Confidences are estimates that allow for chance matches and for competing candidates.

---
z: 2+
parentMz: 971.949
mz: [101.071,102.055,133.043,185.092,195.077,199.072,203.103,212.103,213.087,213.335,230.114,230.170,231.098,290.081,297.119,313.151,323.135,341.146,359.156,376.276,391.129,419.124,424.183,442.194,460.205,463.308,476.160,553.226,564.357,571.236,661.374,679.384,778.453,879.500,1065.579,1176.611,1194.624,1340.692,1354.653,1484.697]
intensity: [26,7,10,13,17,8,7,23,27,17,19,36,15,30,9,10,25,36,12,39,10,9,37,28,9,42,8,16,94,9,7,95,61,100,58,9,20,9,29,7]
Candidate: ETQTEC[+57.0215]EWTVDTSK[+229.1629] (confidence 0.99)
PTMs: carbamidomethylation on C6 and a TMT 6/10/11-plex tag on K14; Theoretical neutral mass: 1941.8829 Da; Matched intensity: 84%; Bond coverage: 12 of 13; Protein: Desmoplakin (DSP, P15924); Position in protein: 1952-1965; Species: Homo sapiens; Observed mass: 1941.883 Da
Assignments:
879.500	y6+
679.384	y4+
564.357	y3+
778.453	y5+
1065.579	y7+
463.308	y2+
376.276	y1+
230.170	intact tag
341.146	b3-H2O+
290.081	int(EC[+57.0215])
1354.653	y9+
442.194	b4-H2O+
213.087	b2-H2O+
101.071	imm(Q)
212.103	int(TQ-H2O)
1194.624	y8+
230.114	int(TQ)
231.098	b2+
359.156	b3+
391.129	int(TEC[+57.0215])
133.043	imm(C(cam))
571.236	b5-H2O+
1176.611	y8-H2O+
460.205	b4+
419.124	int(EC[+57.0215]E)
476.160	int(C[+57.0215]EW)
203.103	a2+
102.055	a1+
661.374	y4-H2O+

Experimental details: Organism: Homo sapiens. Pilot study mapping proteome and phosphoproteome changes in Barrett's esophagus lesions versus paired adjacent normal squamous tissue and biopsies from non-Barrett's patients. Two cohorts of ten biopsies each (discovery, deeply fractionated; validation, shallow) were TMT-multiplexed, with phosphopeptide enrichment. Recorded for this sample: material: esophageal biopsy; multiplexed: Barrett's esophagus, paired adjacent normal and non-Barrett's control biopsies. The sample was digested using trypsin. Instrument of acquisition: Q Exactive HF-X. These are deconvoluted peaks, so an ion of higher charge, the precursor included, can appear at its 1+ m/z.